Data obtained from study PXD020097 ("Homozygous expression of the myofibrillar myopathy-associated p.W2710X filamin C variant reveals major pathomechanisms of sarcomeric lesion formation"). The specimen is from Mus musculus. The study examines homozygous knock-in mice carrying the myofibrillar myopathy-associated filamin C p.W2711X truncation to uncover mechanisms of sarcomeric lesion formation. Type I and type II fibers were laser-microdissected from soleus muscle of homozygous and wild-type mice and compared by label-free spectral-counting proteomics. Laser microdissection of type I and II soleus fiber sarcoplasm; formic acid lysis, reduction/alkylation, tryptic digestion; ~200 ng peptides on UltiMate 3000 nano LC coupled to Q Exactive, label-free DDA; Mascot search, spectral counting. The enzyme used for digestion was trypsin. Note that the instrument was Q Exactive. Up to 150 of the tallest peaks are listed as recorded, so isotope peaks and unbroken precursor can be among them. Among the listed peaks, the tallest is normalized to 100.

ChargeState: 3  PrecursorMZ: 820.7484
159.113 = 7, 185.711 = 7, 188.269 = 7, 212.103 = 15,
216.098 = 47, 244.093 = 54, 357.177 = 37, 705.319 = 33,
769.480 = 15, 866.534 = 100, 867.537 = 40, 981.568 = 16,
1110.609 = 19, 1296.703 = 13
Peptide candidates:
1. (cam)-DALANYPNFTSVEDPPEIVLAK 35%
2. something unlisted 65%
Measured neutral mass: 2459.223 Da
Annotation: y8+ at 866.53, b2+ at 244.09, a2+ at 216.10, y8+ iso1 at 867.54, b3+ at 357.18, b6+ at 705.32, y10+ at 1110.61, y9+ at 981.57, y7+ at 769.48, internal PN at 212.10, y12+ at 1296.70